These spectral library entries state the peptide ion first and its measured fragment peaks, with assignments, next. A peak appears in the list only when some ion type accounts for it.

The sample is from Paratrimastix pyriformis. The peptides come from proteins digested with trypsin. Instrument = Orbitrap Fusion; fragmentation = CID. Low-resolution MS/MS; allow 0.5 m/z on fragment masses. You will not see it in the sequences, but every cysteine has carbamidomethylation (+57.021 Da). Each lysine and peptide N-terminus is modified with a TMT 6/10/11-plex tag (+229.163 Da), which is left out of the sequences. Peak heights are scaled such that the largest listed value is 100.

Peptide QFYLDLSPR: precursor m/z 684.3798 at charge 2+
255.2: 4.4 = y2-NH3
272.3: 2.4 = y2
330.3: 3.7 = a1
358.3: 7.5 = b1
454.3: 8.5 = y4-H2O
455.2: 1.1 = y4-H2O M+1
472.3: 89.9 = y4
473.2: 4.6 = y4 M+1
477.3: 2.4 = a2
505.3: 4.5 = b2
587.3: 2.9 = y5
668.4: 6.4 = b3
675.6: 19.2 = prec-H2O(2+)
781.4: 5.1 = b4
863.4: 5.8 = y7
896.6: 100.0 = b5
1009.5: 3.6 = b6
1010.6: 13.2 = y8
1096.8: 10.1 = b7
Estimated probability: 0.99

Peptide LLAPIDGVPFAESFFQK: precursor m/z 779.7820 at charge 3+
376.3: 26.2 = y1
456.3: 3.2 = b2
487.4: 4.0 = y2-NH3
504.5: 38.2 = y2
505.3: 11.1 = y2 M+1
527.3: 16.9 = b3
528.4: 3.3 = b3 M+1
627.1: 6.6 = b10(2+)
651.4: 32.4 = y3
652.3: 12.6 = y3 M+1
662.6: 12.0 = b11(2+)
665.6: 100.0 = y9(2+)
737.7: 6.2 = b5
798.5: 13.8 = y4
799.6: 4.5 = y4 M+1
834.9: 14.3 = b14-H2O(2+)
844.0: 4.3 = b14(2+)
852.7: 6.3 = b6
885.5: 10.6 = y5
909.6: 19.1 = b7
910.5: 8.2 = b7 M+1
917.9: 20.2 = b15(2+)
1008.7: 93.4 = b8
1009.7: 52.4 = b8 M+1
1014.5: 8.1 = y6
1329.8: 11.8 = y9
Estimated probability: 0.99

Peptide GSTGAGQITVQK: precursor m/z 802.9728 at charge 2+
287.4: 4.4 = b1
346.3: 5.1 = a2
374.2: 14.6 = b2
376.4: 40.2 = y1
447.2: 5.9 = a3
475.3: 15.1 = b3
486.3: 7.4 = y2-H2O
487.3: 10.6 = y2-NH3
504.3: 59.6 = y2
532.3: 20.5 = b4
575.3: 11.2 = a5
603.4: 70.7 = y3 or b5
660.2: 22.0 = b6 or y11(2+)
704.4: 70.3 = y4
705.5: 6.8 = y4 M+1
760.4: 17.8 = a7
788.3: 64.8 = b7
794.3: 100.0 = prec-H2O(2+)
817.5: 32.2 = y5
873.5: 7.7 = a8
901.6: 47.9 = b8
945.6: 9.5 = y6
1002.7: 83.5 = y7
1073.7: 18.1 = y8
1083.6: 18.5 = b10-H2O
1101.7: 36.4 = b10
1130.7: 29.4 = y9
1229.8: 34.0 = b11
1230.7: 6.0 = b11 M+1
1231.8: 15.3 = y10
1318.9: 11.3 = y11
Estimated probability: 0.99

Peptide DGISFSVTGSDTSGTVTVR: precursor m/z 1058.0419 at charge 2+
345.2: 21.8 = b1
515.3: 31.1 = b3
516.2: 11.5 = b3 M+1
602.3: 18.2 = b4
731.4: 19.7 = b5-H2O
820.4: 100.0 = y8
821.4: 49.2 = y8 M+1
836.4: 21.4 = b6
907.4: 12.6 = a7
917.5: 18.2 = b7-H2O or y9-H2O
935.5: 46.1 = y9 or b7
1036.7: 84.7 = b8
1049.3: 69.8 = prec-H2O(2+)
1079.6: 22.4 = y11
1180.6: 36.6 = y12 or b10
1279.7: 21.2 = y13
1295.7: 45.4 = b11
1770.8: 14.5 = y18
Estimated probability: 0.99